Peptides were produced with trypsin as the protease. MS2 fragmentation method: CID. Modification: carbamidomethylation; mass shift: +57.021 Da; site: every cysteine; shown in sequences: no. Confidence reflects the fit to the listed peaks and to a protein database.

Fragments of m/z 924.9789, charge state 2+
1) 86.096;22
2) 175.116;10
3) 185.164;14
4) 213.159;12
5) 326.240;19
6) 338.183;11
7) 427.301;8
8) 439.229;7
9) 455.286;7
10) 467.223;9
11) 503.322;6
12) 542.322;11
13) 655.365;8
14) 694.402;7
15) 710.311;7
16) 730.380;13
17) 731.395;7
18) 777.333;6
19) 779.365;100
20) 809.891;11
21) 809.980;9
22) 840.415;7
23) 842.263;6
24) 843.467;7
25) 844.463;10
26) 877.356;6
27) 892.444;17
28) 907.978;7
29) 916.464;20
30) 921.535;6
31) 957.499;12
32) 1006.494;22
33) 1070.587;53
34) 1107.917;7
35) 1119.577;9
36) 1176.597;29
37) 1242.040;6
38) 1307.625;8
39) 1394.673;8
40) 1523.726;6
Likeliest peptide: LVIESMGINIPSQEYR
Estimated confidence: high
Theoretical neutral mass: 1847.9451 Da
Precursor mass error: -1.0 ppm
Annotated peaks:
- y6, 779.365
- b10, 1070.587
- y10, 1176.597
- y8, 1006.494
- imm(L/I), 86.096
- parent-NH3 2+, 916.464
- b3, 326.240
- y7, 892.444
- a2, 185.164
- b7, 730.380
- b9, 957.499
- b2, 213.159
- y14-H2O 2+, 809.891
- b5, 542.322
- y2, 338.183
- y1, 175.116
- y9, 1119.577
- y3, 467.223
- y11, 1307.625
- y12, 1394.673
- b4, 455.286
- b8, 843.467
- y13, 1523.726